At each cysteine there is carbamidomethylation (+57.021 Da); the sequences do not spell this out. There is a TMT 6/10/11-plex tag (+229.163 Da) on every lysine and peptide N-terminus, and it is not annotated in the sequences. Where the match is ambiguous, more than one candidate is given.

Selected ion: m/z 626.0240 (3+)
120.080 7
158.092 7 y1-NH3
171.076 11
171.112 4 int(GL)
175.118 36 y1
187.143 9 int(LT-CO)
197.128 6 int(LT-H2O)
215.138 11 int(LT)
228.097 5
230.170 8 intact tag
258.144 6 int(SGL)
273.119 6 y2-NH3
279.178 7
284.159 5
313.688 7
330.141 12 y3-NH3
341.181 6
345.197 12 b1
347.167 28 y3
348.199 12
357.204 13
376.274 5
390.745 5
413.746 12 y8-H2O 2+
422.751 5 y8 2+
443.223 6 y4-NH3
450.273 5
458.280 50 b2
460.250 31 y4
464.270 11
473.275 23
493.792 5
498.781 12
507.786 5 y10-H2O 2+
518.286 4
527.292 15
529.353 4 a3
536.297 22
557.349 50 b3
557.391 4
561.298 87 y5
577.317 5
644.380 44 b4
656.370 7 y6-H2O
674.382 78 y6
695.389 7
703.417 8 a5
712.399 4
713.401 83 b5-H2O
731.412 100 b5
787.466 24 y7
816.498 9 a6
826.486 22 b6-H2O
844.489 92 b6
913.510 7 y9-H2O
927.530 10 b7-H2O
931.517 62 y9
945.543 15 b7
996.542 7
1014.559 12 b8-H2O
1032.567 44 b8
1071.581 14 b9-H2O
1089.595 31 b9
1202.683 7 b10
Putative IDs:
1) DLVSSLTSGLLTIGDR, probability 99%
Calculated mass: 1875.0516 Da
Share of listed intensity explained: 84%
Bond coverage: 14 of 15
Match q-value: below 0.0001
Precursor neutral mass: 1875.050 Da

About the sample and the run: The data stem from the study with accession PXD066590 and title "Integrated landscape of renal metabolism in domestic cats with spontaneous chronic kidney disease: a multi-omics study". Organism: Felis catus. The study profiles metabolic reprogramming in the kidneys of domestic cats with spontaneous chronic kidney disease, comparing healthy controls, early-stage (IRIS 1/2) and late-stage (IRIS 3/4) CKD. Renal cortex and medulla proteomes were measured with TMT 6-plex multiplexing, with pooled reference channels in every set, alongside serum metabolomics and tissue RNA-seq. Protease: trypsin. Spectra from Orbitrap Fusion Lumos.